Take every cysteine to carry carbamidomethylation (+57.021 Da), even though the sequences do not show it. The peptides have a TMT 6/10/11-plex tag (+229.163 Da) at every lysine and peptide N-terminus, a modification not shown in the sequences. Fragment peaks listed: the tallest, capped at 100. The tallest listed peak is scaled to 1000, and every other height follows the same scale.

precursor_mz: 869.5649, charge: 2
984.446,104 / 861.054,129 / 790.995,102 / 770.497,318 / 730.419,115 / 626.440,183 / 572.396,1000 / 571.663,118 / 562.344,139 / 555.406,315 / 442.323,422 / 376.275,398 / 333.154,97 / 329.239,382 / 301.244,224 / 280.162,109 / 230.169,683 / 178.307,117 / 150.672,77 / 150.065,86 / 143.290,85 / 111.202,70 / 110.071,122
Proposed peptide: VLIASGVPTVPVK 0.99
PTMs: only the fixed ones
Formula: C76[13C]8H146N16[15N]2O20
Theoretical neutral mass: 1737.1170 Da
Precursor mass error: -1.0 ppm
Share of listed intensity explained: 75%
Bonds covered: 7 of 12
Measured neutral mass: 1737.115 Da
Residues whose order the peaks leave open: S5-G6, V7-V10, P11-V12
Annotated peaks: 230.169 cleaved tag, 301.244 a1, 329.239 b1, 376.275 y1, 442.323 b2, 555.406 b3, 572.396 y3, 626.440 b4, 770.497 b6, 861.054 precursor-NH3^2

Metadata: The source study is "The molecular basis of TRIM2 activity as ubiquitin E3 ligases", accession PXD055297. The study covers Homo sapiens and Mus musculus. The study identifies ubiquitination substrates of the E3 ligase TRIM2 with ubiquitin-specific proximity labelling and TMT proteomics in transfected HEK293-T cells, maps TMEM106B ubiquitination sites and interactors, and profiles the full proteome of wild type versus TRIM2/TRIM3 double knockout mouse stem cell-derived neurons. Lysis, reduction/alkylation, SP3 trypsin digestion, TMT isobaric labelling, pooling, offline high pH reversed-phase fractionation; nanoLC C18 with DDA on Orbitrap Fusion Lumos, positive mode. Sample conditions: method: TMT isobaric labelling, high pH reversed-phase fractionation, nanoLC-MS/MS DDA; fraction: fraction 7. The protein sample was treated with trypsin for digestion. Peptide fragmentation: HCD.